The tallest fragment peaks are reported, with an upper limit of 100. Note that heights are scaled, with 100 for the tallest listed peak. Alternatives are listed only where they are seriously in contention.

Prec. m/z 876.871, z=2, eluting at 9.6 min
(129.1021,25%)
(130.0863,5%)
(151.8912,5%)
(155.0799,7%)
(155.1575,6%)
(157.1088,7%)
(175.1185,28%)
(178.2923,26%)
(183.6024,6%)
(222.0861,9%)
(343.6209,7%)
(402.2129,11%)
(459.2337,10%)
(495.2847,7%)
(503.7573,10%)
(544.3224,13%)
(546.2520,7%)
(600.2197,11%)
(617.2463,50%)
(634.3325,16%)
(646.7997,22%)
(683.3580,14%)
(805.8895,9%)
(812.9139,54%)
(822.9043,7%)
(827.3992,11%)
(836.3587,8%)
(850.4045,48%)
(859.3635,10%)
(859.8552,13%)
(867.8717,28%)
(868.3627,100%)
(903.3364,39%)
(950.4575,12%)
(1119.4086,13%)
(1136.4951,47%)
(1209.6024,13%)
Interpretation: RGGCQDGNDSEASGPFR, very likely
Mods: none
Calculated monoisotopic mass: 1751.7282 Da
Intensity explained: 58%
Backbone bonds with an ion: 4 of 16
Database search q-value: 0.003
Protein match: ATP-dependent RNA helicase DDX4 (Ddx4, Q61496)
Position in protein: 105-121
Precursor neutral mass: 1751.727 Da
Identified fragments: 175.1185: y(1); 634.3325: y(6); 850.4045: y(8); 1136.4951: y(11); 617.2463: b(6); 903.3364: b(9); 1119.4086: b(11); 157.1088: y(1)-18; 402.2129: y(3)-17; 459.2337: y(4)-17; 600.2197: b(6)-17; 867.8717: precursor-18^2; 868.3627: precursor-17^2; 155.0799: int. GP

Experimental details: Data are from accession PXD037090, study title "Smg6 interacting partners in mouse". The sample derives from Mus musculus. Proteins were subjected to digestion with trypsin. Instrument used: LTQ Orbitrap Elite. Fragmentation used: HCD.